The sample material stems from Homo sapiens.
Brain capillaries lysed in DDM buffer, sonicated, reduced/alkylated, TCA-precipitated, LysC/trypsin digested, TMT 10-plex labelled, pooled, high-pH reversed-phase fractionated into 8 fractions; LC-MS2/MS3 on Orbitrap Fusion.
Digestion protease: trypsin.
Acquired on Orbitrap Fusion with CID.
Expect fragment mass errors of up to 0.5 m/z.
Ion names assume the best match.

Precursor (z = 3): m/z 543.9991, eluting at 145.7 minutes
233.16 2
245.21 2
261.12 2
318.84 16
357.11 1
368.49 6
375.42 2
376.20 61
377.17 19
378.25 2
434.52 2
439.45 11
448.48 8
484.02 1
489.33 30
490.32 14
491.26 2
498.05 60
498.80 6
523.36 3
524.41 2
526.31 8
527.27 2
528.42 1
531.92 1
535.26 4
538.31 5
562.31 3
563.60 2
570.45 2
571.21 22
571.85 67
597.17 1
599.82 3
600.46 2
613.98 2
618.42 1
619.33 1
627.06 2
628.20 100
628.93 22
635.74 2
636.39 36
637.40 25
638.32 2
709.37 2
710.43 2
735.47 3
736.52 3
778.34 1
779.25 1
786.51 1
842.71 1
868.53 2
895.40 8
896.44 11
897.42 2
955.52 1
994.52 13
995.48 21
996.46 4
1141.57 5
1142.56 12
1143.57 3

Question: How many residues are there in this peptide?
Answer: Residue count: 13.

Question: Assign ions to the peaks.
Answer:
m/z 245.21: y2 2+
m/z 318.84: y3 2+
m/z 376.20: y1
m/z 377.17: y1 isotope
m/z 439.45: b9-H2O 2+
m/z 448.48: b9 2+
m/z 489.33: y2
m/z 498.05: b10 2+
m/z 562.31: b11-H2O 2+
m/z 571.21: b11 2+
m/z 628.20: b12 2+
m/z 636.39: y3
m/z 709.37: b7
m/z 735.47: y4
m/z 895.40: b9
m/z 994.52: b10
m/z 1141.57: b11

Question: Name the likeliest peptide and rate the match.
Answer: IPGDQVVSVVFIK(+229.16)
Estimated confidence: near certain, 99%

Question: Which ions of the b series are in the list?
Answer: b7, b9, b10, b11 and b12.

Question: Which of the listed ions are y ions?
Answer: y1, y2, y3 and y4.

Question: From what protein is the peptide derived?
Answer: Basement membrane-specific heparan sulfate proteoglycan core protein (HSPG2, P98160), residues 126 to 138.